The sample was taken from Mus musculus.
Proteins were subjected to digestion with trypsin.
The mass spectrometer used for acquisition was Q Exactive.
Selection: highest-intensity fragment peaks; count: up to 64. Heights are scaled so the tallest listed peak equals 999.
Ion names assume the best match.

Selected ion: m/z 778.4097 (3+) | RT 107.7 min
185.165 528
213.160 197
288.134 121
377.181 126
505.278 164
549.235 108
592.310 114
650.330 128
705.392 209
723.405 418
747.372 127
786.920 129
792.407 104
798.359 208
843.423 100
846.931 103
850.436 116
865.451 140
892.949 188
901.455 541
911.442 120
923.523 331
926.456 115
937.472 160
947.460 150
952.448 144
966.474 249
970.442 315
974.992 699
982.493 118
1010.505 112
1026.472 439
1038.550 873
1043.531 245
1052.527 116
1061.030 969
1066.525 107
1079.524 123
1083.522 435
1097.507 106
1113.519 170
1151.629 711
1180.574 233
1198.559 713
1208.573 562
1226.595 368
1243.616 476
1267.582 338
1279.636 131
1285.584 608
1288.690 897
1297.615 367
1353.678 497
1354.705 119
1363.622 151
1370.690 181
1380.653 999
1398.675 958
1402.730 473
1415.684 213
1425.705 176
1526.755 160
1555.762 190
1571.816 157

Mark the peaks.
mz,ion
185.17,a2
213.16,b2
377.18,internal GTFA
705.39,y7-H2O
723.41,y7
786.92,y15++
892.95,y17-NH3++
901.46,y17++
923.52,y9
966.47,y18-NH3++
974.99,y18++
1010.51,y19++
1038.55,y10
1052.53,y20-NH3++
1061.03,y20++
1151.63,y11
1288.69,y12
1402.73,y13

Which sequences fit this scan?
VITAFNDGLNHLDSLKGTFASL, 0.99

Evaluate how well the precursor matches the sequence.
+0.4 ppm, based on a calculated m/z of 778.4094.